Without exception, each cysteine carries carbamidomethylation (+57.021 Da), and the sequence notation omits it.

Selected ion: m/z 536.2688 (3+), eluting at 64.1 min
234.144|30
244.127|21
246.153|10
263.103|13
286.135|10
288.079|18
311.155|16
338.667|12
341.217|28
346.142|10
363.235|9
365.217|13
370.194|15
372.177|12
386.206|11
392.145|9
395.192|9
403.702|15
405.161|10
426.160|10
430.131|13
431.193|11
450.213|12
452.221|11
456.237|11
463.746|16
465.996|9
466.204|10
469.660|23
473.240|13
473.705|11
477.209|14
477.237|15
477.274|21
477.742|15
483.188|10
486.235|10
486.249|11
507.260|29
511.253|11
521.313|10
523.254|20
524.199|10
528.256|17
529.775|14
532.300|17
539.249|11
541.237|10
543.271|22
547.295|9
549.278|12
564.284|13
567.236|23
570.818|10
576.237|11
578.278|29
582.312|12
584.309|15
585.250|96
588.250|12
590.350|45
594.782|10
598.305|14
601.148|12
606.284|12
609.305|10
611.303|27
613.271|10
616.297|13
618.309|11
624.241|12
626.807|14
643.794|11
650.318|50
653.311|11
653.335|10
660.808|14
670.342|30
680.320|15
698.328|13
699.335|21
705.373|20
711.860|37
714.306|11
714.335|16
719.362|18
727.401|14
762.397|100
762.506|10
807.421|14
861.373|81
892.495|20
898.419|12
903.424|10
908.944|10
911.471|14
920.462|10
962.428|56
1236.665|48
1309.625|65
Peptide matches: {"SPIDGDIFGDIDKSK": "99%"}
Mods: none; Bonds covered: 9 of 14; Taxon: Flavobacterium johnsoniae
Matched peaks:
234.144  y2
395.192  b4-H2O
507.260  y14(3+)
567.236  b6-H2O
585.250  b6
590.350  y5
611.303  internal-PIDGDI
670.342  a7
680.320  b7-H2O
698.328  b7
705.373  y6
711.860  y13(2+)
762.397  y7
1309.625  y12

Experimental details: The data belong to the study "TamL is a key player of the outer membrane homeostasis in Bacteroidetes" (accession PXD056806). Sample from Flavobacterium johnsoniae. Sample conditions: medium: CYE medium. Proteolysis: trypsin. The instrument in this experiment was timsTOF Pro.